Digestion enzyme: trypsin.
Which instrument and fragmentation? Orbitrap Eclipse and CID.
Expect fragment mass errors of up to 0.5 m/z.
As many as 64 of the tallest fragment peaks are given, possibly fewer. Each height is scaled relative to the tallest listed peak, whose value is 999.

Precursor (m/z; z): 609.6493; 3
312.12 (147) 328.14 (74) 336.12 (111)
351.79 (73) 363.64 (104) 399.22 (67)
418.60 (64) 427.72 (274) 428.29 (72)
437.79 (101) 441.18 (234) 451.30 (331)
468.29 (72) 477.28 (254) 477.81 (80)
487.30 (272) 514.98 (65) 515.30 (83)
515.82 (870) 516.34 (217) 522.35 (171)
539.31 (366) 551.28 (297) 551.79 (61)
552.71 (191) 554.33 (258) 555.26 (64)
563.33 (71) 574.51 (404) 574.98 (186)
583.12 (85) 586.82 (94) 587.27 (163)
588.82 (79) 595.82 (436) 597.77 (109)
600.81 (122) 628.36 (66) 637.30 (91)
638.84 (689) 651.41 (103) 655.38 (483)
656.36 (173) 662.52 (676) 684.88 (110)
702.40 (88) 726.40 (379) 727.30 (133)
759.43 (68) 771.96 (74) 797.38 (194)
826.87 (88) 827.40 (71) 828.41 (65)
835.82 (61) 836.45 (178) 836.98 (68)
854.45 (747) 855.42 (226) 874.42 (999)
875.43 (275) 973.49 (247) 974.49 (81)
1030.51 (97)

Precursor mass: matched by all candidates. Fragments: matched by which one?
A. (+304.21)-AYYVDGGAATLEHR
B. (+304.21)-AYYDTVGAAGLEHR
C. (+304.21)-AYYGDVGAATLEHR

C; (+304.21)-AYYGDVGAATLEHR.

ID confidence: 99%
Peak annotations: y2 (312.12), y5++ (328.14), y6++ (363.64), y7++ (399.22), y8++ (427.72), y3 (441.18), y9-H2O++ (468.29), y9++ (477.28), b7++ (515.82), b2 (539.31), b8++ (551.28), y4 (554.33), y4 13C (555.26), y11++ (563.33), b9++ (587.27), b10-H2O++ (628.36), b10++ or y5-H2O (637.30), y5 (655.38), y5 13C (656.36), b11-H2O++ (684.88), b3 (702.40), y6 (726.40), y6 13C (727.30), b4 (759.43), y7 (797.38), b13++ (826.87), y8-H2O (836.45), y8 (854.45), y8 13C (855.42), b5 (874.42), b5 13C (875.43), b6 (973.49), b6 13C (974.49), b7 (1030.51)